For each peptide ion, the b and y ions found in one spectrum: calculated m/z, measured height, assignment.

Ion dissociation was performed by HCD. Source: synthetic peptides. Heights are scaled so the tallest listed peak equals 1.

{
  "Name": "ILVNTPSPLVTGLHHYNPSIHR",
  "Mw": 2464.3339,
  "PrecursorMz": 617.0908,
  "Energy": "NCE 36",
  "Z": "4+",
  "mz_values": [175.119,227.175,512.260,580.789,580.981,609.347,665.842,716.366,723.390,765.900,822.442,870.968,886.453,914.484,963.011,1023.512,1160.571,1431.724],
  "intensity_values": [0.85,1.00,0.16,0.19,0.11,0.52,0.33,0.92,0.44,0.87,0.34,0.95,0.98,0.33,0.21,0.90,0.33,0.13],
  "annotation": ["y1","b2","y8^2","y9^2","y15^3","y5","y11^2","y12^2","y6","y13^2","y14^2","y15^2","y7","y16^2","y17^2","y8","y9","y12"]
}

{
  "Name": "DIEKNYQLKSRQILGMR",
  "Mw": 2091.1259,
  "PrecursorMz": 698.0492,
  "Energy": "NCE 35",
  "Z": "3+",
  "mz_values": [175.119,229.118,306.159,358.161,363.181,437.258,476.265,480.774,544.821,589.349,600.299,601.364,665.393,688.370,717.408,746.924,763.362,803.946,808.941,867.993,932.515,960.541],
  "intensity_values": [0.41,0.37,0.01,0.05,0.06,0.03,0.07,0.11,0.13,0.04,0.05,0.16,0.26,0.01,0.08,0.50,0.01,1.00,0.02,0.49,0.48,0.01],
  "annotation": ["y1","b2","y2","b3","y3","y7^2","y4","y8^2","y9^2","y5","b5","y10^2","y11^2","b11^2","y6","y12^2","b6","y13^2","b13^2","y14^2","y15^2","y8"]
}

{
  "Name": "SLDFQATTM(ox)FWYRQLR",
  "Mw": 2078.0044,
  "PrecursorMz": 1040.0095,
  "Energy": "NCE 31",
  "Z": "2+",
  "mz_values": [175.119,201.123,288.203,316.150,416.262,463.219,591.277,662.314,763.362,882.438,939.951,1904.900],
  "intensity_values": [0.44,0.08,0.04,0.31,0.13,0.07,0.09,0.11,0.07,1.00,0.06,0.05],
  "annotation": ["y1","b2","y2","b3","y3","b4","b5","b6","b7","y13^2","y14^2","b15"]
}